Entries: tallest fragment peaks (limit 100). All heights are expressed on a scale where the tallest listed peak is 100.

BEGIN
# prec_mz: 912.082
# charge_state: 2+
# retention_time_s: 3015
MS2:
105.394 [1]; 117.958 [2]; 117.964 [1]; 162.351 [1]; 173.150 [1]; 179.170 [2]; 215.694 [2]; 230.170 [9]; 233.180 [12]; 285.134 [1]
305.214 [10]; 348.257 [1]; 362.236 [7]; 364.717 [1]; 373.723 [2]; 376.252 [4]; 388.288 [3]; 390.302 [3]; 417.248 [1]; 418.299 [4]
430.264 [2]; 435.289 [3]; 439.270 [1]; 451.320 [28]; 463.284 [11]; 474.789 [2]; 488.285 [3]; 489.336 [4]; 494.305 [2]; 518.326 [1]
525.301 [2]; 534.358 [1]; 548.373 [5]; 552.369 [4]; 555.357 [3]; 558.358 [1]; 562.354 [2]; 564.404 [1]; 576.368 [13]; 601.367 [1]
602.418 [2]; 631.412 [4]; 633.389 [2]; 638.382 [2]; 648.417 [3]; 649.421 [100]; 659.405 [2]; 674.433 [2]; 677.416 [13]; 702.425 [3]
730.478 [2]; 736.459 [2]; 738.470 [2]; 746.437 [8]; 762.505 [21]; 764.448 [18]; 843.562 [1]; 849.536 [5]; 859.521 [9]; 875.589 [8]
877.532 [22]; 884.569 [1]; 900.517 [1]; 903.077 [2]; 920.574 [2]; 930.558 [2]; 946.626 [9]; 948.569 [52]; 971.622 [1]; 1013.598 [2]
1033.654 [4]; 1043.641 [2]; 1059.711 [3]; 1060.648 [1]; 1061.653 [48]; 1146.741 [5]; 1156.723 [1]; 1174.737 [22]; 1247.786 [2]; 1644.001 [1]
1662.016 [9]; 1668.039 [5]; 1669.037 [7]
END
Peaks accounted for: 451.320 [y1] | 552.369 [y2] | 649.421 [y3] | 762.505 [y4] | 875.589 [y5] | 946.626 [y6] | 1059.711 [y7] | 1146.741 [y8] | 1247.786 [y9] | 362.236 [b1] | 463.284 [b2] | 576.368 [b3] | 677.416 [b4] | 764.448 [b5] | 877.532 [b6] | 948.569 [b7] | 1061.653 [b8] | 1174.737 [b9] | 534.358 [y2-H2O] | 631.412 [y3-H2O] | 558.358 [b3-H2O] | 659.405 [b4-H2O] | 746.437 [b5-H2O] | 859.521 [b6-H2O] | 930.558 [b7-H2O] | 1043.641 [b8-H2O] | 1156.723 [b9-H2O] | 435.289 [a2] | 548.373 [a3] | 849.536 [a6] | 920.574 [a7] | 1033.654 [a8] | 903.077 [precursor-H2O(2+)] | 305.214 [cleaved tag]
Best match: (tmtpro)-GTLTSLALLPTK(tmtpro)
Match confidence: 0.99
Chemical formula: C71[13C]14H149N15[15N]4O23; Bond coverage: 11 of 11; Taxon: Homo sapiens; Observed mass: 1822.149 Da

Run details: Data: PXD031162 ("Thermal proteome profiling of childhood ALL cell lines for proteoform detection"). The sample comes from Homo sapiens. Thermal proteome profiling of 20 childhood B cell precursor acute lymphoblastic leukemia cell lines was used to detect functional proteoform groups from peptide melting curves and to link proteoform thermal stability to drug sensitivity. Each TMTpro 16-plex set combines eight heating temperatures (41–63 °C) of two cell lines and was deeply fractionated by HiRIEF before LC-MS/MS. Sample conditions: material: cells; health: childhood B cell precursor acute lymphoblastic leukemia; extract: soluble protein after heat treatment; fraction: 56. Digestion protease: trypsin. Tandem mass spectra were obtained on Q Exactive HF by means of HCD fragmentation.